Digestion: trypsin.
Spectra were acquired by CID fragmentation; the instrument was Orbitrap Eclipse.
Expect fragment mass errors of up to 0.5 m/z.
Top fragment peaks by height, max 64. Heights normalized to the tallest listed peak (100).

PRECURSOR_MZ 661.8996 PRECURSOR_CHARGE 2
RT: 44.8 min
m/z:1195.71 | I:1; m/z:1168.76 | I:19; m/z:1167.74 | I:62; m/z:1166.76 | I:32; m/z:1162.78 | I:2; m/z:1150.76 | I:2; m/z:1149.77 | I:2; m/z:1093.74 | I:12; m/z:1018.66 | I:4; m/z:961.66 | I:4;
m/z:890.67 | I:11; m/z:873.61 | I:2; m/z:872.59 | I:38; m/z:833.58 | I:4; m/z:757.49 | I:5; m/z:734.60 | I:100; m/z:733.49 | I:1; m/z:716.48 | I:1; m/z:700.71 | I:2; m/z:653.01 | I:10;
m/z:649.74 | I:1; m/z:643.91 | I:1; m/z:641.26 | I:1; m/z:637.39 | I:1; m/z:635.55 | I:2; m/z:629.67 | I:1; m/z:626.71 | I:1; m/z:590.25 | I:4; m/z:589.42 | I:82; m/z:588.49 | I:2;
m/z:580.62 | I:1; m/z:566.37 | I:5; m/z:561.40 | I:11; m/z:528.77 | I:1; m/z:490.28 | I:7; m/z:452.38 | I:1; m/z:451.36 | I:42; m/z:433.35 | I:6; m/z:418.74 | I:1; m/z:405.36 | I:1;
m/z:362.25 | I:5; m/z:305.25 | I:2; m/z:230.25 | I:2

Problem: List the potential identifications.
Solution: [TMTpro]-GAGVPADK[TMTpro]
Certainty: 0.99

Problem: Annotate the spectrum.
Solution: b1 362.25, y1 451.36, y1 M+1 452.38, b3 490.28, a4 561.40, y2 566.37, b4 589.42, b4 M+1 590.25, precursor-H2O++ 653.01, y4 734.60, b6 757.49, y5 833.58, b7 872.59, y6 890.67, y7 961.66

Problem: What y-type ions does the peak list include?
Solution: y1, y2, y4, y5, y6 and y7.

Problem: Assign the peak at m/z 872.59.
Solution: The peak at m/z 872.59 is assigned to b7, which represents the first 7 residues (GAGVPAD), charge 1+.

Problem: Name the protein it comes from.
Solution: Lipoprotein (DEJ46_18435, A0A5P2AS43), residues 129 to 136 (other genes whose proteins hold it: 2).